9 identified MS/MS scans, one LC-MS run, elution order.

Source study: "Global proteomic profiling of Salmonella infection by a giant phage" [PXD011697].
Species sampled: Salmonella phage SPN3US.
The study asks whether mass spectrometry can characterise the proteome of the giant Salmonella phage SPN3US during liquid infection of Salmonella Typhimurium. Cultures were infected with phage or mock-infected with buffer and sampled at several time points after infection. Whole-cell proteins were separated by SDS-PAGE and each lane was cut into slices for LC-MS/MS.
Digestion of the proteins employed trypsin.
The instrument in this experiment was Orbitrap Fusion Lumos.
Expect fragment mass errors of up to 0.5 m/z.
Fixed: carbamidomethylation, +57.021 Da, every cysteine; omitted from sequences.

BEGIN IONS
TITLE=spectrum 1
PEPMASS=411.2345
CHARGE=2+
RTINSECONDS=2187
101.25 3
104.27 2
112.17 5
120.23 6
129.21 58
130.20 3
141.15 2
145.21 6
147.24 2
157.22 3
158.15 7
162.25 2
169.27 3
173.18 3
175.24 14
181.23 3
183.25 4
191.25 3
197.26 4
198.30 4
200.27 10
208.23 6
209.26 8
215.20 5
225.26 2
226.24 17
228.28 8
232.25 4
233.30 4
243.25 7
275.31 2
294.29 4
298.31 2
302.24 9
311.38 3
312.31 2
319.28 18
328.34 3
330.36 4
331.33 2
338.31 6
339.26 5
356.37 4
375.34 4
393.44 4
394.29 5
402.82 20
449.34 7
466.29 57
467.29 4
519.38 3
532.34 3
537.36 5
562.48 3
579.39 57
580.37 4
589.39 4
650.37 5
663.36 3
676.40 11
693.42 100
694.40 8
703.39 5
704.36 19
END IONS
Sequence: KNIFSGR (0.99)
Matched intensity: 58%
Ions assigned:
| m/z | ion |
|---|---|
| 693.42 | y6 |
| 466.29 | y4 |
| 579.39 | y5 |
| 319.28 | y3 |
| 226.24 | b2-NH3 |
| 175.24 | y1 |
| 676.40 | y6-NH3 |
| 302.24 | y3-NH3 |
| 694.40 | y6 isotope |
| 449.34 | y4-NH3 |
| 243.25 | b2 |
| 158.15 | y1-NH3 |
| 120.23 | imm(F) |
| 338.31 | b3-H2O |
| 232.25 | y2 |
| 580.37 | y5 isotope |
| 467.29 | y4 isotope |
| 356.37 | b3 |
| 328.34 | a3 |
| 157.22 | y1-H2O |
| 101.25 | a1 |
| 225.26 | b2-H2O |

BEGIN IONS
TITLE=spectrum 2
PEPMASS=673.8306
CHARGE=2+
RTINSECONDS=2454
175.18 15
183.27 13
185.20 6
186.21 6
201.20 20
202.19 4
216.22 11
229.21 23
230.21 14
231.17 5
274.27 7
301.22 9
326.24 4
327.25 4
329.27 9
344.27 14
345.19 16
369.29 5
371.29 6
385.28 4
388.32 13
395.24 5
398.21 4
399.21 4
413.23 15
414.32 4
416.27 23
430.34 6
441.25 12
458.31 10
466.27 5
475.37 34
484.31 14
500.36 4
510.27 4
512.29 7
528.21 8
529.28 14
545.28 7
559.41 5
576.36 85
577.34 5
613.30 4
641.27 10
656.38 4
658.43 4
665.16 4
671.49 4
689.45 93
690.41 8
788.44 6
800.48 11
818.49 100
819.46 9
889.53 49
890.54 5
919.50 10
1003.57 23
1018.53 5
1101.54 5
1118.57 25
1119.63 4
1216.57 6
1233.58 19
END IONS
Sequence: IDDNAELTSNVR (0.99)
Matched intensity: 75%
Ions assigned:
| m/z | ion |
|---|---|
| 818.49 | y7 |
| 689.45 | y6 |
| 576.36 | y5 |
| 889.53 | y8 |
| 475.37 | y4 |
| 1118.57 | y10 |
| 1003.57 | y9 |
| 229.21 | b2 |
| 201.20 | a2 |
| 1233.58 | y11 |
| 345.19 | y6²⁺ |
| 175.18 | y1 |
| 344.27 | b3 |
| 529.28 | b5 |
| 388.32 | y3 |
| 441.25 | b4-NH3 |
| 800.48 | y7-H2O |
| 458.31 | b4 or y4-NH3 |
| 641.27 | b6-NH3 |
| 819.46 | y7 isotope |
| 690.41 | y6 isotope |
| 512.29 | b5-NH3 |
| 274.27 | y2 |
| 1216.57 | y11-NH3 |
| 430.34 | a4 |
| 371.29 | y3-NH3 |
| 577.34 | y5 isotope |
| 559.41 | y5-NH3 |
| 1101.54 | y10-NH3 |
| 890.54 | y8 isotope |
| 1119.63 | y10 isotope |
| 658.43 | b6 |
| 671.49 | y6-H2O |
| 326.24 | b3-H2O |

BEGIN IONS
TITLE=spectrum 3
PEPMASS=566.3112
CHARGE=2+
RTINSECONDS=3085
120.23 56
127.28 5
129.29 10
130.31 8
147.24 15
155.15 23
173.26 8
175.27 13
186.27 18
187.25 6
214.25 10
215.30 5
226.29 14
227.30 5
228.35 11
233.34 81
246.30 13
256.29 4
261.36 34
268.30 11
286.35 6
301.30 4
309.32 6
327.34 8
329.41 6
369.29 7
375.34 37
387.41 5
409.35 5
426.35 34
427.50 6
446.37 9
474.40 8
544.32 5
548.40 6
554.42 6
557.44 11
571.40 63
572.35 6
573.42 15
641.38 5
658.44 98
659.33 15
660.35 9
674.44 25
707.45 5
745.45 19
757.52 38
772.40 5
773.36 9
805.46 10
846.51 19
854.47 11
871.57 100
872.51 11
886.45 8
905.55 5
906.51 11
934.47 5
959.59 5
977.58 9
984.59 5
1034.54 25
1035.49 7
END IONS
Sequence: FLNVSPAVER (0.99)
Matched intensity: 51%
Ions assigned:
| m/z | ion |
|---|---|
| 871.57 | y8 |
| 658.44 | y6 |
| 233.34 | a2 |
| 571.40 | y5 |
| 757.52 | y7 |
| 375.34 | b3 |
| 261.36 | b2 |
| 659.33 | y6 isotope |
| 175.27 | y1 |
| 872.51 | y8 isotope |
| 557.44 | parent-H2O²⁺ |
| 854.47 | y8-NH3 |
| 446.37 | a4 |
| 572.35 | y5 isotope |
| 554.42 | y5-NH3 |
| 984.59 | y9 |
| 544.32 | b5-NH3 |

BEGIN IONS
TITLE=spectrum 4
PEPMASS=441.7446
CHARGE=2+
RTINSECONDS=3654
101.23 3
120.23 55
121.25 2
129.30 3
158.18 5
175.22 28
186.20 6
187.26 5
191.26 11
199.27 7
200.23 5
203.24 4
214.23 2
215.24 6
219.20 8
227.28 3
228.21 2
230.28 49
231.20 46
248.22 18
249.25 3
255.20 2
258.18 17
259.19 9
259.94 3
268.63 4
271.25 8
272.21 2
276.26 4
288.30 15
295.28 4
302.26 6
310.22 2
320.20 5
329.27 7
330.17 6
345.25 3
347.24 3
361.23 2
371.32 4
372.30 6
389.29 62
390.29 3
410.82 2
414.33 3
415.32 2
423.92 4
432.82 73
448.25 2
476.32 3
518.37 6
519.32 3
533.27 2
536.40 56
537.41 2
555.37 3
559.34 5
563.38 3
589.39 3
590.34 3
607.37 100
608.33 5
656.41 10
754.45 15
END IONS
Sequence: QFAFTLR (0.99)
Matched intensity: 66%
Ions assigned:
| m/z | ion |
|---|---|
| 607.37 | y5 |
| 432.82 | parent-H2O²⁺ |
| 389.29 | y3 |
| 536.40 | y4 |
| 120.23 | imm(F) |
| 175.22 | y1 |
| 248.22 | a2 |
| 258.18 | b2-H2O |
| 754.45 | y6 |
| 288.30 | y2 |
| 271.25 | y2-NH3 |
| 329.27 | b3-H2O |
| 518.37 | y4-H2O |
| 372.30 | y3-NH3 |
| 608.33 | y5 isotope |
| 158.18 | y1-NH3 |
| 276.26 | b2 |
| 371.32 | y3-H2O |
| 589.39 | y5-H2O |
| 347.24 | b3 |
| 476.32 | b4-H2O |
| 390.29 | y3 isotope |
| 537.41 | y4 isotope |

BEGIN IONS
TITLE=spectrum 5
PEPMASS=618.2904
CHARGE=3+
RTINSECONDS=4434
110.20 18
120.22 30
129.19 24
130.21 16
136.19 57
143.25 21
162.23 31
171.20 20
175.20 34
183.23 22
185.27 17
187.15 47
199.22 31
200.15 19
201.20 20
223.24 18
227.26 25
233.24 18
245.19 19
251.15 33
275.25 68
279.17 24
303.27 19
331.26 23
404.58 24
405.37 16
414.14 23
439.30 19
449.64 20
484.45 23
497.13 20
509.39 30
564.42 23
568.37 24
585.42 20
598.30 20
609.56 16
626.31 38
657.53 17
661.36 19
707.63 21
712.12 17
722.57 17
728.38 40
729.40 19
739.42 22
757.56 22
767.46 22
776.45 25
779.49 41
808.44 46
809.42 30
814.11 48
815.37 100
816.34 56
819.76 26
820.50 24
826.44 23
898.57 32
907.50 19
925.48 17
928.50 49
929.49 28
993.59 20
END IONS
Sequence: HIMDELSVISCETYR (0.99)
Matched intensity: 41%
Ions assigned:
| m/z | ion |
|---|---|
| 815.37 | y6 |
| 136.19 | imm(Y) |
| 816.34 | y6 isotope |
| 928.50 | y7 |
| 808.44 | b7-H2O |
| 728.38 | y5 |
| 626.31 | b5 |
| 175.20 | y1 |
| 251.15 | b2 |
| 809.42 | b7-H2O isotope |
| 929.49 | y7 isotope |
| 568.37 | y4 |
| 826.44 | b7 |
| 739.42 | b6 |
| 598.30 | a5 |
| 729.40 | y5 isotope |
| 439.30 | y3 |
| 907.50 | b8-H2O |
| 223.24 | a2 |
| 233.24 | b2-H2O |
| 110.20 | imm(H) |
| 925.48 | b8 |

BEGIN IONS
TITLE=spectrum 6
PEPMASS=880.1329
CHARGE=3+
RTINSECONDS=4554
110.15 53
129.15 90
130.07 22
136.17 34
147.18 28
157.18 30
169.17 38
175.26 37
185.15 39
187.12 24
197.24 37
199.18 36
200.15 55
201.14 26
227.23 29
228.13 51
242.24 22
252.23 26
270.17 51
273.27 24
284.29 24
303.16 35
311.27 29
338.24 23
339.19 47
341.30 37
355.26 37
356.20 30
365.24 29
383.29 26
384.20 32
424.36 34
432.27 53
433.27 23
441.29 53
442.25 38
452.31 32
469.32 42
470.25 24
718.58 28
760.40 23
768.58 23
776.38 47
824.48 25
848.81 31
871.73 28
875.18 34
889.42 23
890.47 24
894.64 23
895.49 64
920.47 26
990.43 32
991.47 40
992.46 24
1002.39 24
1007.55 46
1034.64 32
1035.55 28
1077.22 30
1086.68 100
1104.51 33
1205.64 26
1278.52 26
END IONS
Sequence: KLNLPATLPEGYHTLTLTQDEQR (0.99)
Matched intensity: 26%
Ions assigned:
| m/z | ion |
|---|---|
| 110.15 | imm(H) |
| 432.27 | y3 |
| 776.38 | y6 |
| 339.19 | b3-NH3 |
| 469.32 | b4 |
| 175.26 | y1 |
| 303.16 | y2 |
| 136.17 | imm(Y) |
| 1104.51 | b20²⁺ |
| 990.43 | y8 |
| 452.31 | b4-NH3 |
| 157.18 | y1-H2O |
| 338.24 | b3-H2O or y5²⁺ |
| 894.64 | y15²⁺ |
| 889.42 | y7 |
| 768.58 | b14²⁺ |
| 242.24 | b2 |

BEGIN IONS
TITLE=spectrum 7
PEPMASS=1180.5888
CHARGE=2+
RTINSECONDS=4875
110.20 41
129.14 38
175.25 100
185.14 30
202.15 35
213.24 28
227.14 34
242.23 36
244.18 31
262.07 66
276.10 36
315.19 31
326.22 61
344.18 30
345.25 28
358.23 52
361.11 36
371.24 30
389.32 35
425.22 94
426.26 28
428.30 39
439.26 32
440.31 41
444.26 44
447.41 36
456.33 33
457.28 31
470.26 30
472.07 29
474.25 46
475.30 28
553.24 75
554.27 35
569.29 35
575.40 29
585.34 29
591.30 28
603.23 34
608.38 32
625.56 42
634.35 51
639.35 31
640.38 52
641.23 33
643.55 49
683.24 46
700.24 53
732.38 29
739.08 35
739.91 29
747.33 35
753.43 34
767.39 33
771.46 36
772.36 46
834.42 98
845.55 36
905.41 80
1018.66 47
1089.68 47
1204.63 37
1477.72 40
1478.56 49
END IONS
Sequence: MPEVNEAIPMPLGHGALEIGER (0.90)
Matched intensity: 27%
Ions assigned:
| m/z | ion |
|---|---|
| 175.25 | y1 |
| 553.24 | b5-H2O |
| 700.24 | b6 |
| 358.23 | b3 |
| 474.25 | y4 |
| 683.24 | b6-NH3 |
| 110.20 | imm(H) |
| 771.46 | b7 |
| 361.11 | y3 |
| 554.27 | b5-H2O isotope |
| 739.08 | y14²⁺ |
| 603.23 | y5 |
| 753.43 | b7-H2O |
| 439.26 | b4-H2O |
| 344.18 | y3-NH3 |
| 585.34 | y5-H2O |

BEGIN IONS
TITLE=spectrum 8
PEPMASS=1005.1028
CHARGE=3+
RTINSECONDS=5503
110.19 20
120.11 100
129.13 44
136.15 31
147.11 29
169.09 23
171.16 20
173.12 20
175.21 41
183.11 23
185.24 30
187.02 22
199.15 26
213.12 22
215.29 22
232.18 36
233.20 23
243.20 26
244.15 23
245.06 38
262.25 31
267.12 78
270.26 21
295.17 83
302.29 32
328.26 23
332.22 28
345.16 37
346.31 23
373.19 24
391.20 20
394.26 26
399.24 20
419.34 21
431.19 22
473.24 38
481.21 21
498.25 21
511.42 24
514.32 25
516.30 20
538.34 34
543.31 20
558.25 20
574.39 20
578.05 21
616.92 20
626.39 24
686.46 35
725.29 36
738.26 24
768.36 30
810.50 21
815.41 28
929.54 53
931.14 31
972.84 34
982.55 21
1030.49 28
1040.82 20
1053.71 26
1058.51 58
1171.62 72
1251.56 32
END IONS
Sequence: TSGCSGM(ox)AYVLEFVDEPTAEDTVFEDK (0.90)
Matched intensity: 27%
Ions assigned:
| m/z | ion |
|---|---|
| 120.11 | imm(F) |
| 129.13 | y1-H2O |
| 538.34 | y4 |
| 1251.56 | y11 |
| 262.25 | y2 |
| 136.15 | imm(Y) |
| 768.36 | b8 |
| 147.11 | y1 |
| 1030.49 | b10 |
| 1053.71 | y9 |
| 626.39 | y11²⁺ |
| 738.26 | y6 |
| 373.19 | y3-H2O |
| 578.05 | y10²⁺ |
| 982.55 | y8 |
| 171.16 | b2-H2O |
| 391.20 | y3 |

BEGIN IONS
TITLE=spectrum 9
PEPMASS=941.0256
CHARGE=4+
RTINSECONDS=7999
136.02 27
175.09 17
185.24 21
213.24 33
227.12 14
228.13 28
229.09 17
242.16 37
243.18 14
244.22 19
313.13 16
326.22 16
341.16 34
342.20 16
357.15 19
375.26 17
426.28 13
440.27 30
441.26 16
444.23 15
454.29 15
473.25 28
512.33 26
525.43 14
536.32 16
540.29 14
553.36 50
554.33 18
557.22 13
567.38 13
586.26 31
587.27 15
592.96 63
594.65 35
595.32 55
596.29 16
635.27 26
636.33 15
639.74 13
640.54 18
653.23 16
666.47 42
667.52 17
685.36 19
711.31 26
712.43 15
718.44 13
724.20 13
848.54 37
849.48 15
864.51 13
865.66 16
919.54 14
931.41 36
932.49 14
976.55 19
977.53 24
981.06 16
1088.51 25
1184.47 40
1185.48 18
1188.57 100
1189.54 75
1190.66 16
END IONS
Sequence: VLINLLPNTAQTVGIINSELLDQLPDGAYVLNLAR (0.90)
Matched intensity: 52%
Ions assigned:
| m/z | ion |
|---|---|
| 1188.57 | y11 |
| 1189.54 | y11 isotope |
| 595.32 | y11²⁺ |
| 553.36 | b5 |
| 666.47 | b6 |
| 848.54 | y7 |
| 931.41 | b18²⁺ |
| 341.16 | y3-H2O |
| 213.24 | b2 |
| 586.26 | y5 |
| 440.27 | b4 |
| 228.13 | y2-H2O |
| 473.25 | y4 |
| 136.02 | imm(Y) |
| 185.24 | a2 |
| 685.36 | y6 |
| 976.55 | y9 |
| 554.33 | b5 isotope |
| 175.09 | y1 |
| 667.52 | b6 isotope |
| 326.22 | b3 |
| 536.32 | b5-NH3 |
| 587.27 | y5 isotope |
| 849.48 | y7 isotope |
| 525.43 | b10²⁺ or a5 |
| 919.54 | y8 |